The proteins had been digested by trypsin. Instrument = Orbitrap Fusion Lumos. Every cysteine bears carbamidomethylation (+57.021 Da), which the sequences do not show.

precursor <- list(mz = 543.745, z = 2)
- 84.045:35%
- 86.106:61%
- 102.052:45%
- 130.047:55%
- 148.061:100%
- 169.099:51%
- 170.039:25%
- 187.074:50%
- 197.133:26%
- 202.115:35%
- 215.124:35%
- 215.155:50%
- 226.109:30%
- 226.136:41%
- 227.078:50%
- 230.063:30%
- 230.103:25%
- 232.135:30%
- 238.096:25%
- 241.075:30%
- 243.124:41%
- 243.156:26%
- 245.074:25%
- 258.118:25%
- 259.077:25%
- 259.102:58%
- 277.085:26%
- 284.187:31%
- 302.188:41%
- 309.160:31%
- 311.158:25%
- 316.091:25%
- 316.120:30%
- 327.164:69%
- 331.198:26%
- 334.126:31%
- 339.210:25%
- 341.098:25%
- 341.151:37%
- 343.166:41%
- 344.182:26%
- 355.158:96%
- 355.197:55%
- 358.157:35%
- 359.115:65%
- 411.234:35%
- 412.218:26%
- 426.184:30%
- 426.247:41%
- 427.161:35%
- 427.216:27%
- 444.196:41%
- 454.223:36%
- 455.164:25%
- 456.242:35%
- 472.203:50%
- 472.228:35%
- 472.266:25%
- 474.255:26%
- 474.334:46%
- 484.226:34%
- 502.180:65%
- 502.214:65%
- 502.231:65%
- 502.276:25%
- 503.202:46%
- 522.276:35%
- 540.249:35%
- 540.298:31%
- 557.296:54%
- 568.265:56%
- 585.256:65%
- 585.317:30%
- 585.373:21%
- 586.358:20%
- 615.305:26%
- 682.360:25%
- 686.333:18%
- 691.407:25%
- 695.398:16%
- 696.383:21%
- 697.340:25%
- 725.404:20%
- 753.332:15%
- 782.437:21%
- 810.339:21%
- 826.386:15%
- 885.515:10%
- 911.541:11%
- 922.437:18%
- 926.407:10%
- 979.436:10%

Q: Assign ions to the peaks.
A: 148.061 is y1 +E | 334.126 is y3 +GE | 502.214 is y5 +PA | 615.305 is y6 +L | 358.157 is b3 +IED | 472.203 is b4 +N | 682.360 is b6 +LP | 130.047 is y1-H2O | 259.102 is y2-H2O | 316.120 is y3-H2O | 826.386 is y8-H2O | 455.164 is b4-NH3 | 568.265 is b5-NH3 | 922.437 is b9-NH3 | 84.045 is imm E-H2O | 102.052 is imm E

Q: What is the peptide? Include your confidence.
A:
1) IEDNLPAGEE	90%

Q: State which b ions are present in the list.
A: b3, b4 and b6.